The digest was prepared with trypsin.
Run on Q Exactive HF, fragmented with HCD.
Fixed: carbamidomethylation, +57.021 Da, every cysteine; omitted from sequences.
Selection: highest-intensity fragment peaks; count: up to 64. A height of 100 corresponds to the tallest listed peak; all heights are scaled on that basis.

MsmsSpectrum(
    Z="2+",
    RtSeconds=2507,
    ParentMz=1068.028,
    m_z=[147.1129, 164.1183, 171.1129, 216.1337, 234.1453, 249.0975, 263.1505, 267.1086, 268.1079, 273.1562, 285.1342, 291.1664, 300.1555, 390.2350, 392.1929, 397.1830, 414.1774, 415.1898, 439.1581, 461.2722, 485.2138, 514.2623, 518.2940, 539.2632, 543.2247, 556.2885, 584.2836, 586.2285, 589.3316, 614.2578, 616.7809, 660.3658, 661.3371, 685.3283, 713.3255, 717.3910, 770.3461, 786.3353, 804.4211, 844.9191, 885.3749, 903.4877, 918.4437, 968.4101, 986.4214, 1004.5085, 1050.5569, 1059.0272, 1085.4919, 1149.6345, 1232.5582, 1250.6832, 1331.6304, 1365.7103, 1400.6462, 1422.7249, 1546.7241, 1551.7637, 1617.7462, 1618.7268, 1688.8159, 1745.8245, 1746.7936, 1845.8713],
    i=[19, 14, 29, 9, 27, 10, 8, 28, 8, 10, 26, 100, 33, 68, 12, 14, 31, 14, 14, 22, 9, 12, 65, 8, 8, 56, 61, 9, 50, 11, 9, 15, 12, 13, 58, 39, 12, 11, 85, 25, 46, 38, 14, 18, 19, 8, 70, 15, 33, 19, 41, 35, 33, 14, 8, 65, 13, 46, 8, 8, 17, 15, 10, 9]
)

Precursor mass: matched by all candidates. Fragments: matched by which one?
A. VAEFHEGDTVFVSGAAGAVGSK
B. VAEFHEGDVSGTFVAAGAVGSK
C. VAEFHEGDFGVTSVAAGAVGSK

Final answer: A, VAEFHEGDTVFVSGAAGAVGSK.

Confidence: 0.99
Fragment annotation: [(147.1129, "y(1)"), (234.1453, "y(2)"), (291.1664, "y(3)"), (390.2350, "y(4)"), (461.2722, "y(5)"), (518.2940, "y(6)"), (589.3316, "y(7)"), (660.3658, "y(8)"), (717.3910, "y(9)"), (804.4211, "y(10)"), (903.4877, "y(11)"), (1050.5569, "y(12)"), (1149.6345, "y(13)"), (1250.6832, "y(14)"), (1365.7103, "y(15)"), (1422.7249, "y(16)"), (1551.7637, "y(17)"), (1688.8159, "y(18)"), (844.9191, "y(18)^2"), (918.4437, "y(19)^2"), (171.1129, "b(2)"), (300.1555, "b(3)"), (584.2836, "b(5)"), (713.3255, "b(6)"), (770.3461, "b(7)"), (885.3749, "b(8)"), (986.4214, "b(9)"), (1085.4919, "b(10)"), (1232.5582, "b(11)"), (616.7809, "b(11)^2"), (1331.6304, "b(12)"), (1546.7241, "b(15)"), (1617.7462, "b(16)"), (1745.8245, "b(18)"), (216.1337, "y(2)-H2O"), (273.1562, "y(3)-H2O"), (968.4101, "b(9)-H2O"), (1400.6462, "b(13)-H2O"), (556.2885, "a(5)"), (685.3283, "a(6)"), (1059.0272, "p-H2O^2"), (249.0975, "int(HE-H2O)"), (267.1086, "int(HE)"), (285.1342, "int(FH)"), (414.1774, "int(EFH)"), (439.1581, "int(HEGD)"), (485.2138, "int(AEFH)")]